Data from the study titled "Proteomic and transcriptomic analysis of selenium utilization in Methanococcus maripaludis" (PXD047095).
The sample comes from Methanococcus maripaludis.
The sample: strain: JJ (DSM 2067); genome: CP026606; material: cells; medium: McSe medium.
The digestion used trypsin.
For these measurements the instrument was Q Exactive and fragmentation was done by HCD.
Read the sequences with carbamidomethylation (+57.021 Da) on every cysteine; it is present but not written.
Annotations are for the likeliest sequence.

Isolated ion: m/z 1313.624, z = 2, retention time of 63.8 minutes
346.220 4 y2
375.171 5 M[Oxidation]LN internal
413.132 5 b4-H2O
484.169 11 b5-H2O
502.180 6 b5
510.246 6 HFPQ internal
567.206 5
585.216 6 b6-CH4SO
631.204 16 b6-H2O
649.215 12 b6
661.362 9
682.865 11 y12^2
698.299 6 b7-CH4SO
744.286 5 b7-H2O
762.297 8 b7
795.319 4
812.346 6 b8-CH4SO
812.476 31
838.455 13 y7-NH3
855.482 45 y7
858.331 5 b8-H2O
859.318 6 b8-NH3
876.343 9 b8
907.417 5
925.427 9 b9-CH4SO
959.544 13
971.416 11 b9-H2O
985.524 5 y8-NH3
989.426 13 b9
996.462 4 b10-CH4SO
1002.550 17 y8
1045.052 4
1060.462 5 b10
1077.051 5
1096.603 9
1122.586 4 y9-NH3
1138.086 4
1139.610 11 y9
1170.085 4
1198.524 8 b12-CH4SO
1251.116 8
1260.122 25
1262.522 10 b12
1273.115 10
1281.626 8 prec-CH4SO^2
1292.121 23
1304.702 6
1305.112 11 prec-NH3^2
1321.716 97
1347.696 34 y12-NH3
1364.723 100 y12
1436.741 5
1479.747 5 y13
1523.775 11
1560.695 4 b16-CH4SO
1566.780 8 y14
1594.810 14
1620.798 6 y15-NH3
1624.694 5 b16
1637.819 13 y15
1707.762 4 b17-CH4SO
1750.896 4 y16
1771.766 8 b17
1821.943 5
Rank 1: EDADAM[Oxidation]LNIASDPGAHFPQNAVK[Carbamyl]R [90%]
Modified residues: oxidation on M6 and carbamylation on K23 | Molecular formula: C110H172N34O39S | Calculated mass: 2625.2242 Da | Matched intensity: 62% | Species: Methanococcus maripaludis | Observed mass: 2625.233 Da | Stretches of unproven order: E1-A5, P13-A15, P18-V22, K23-R24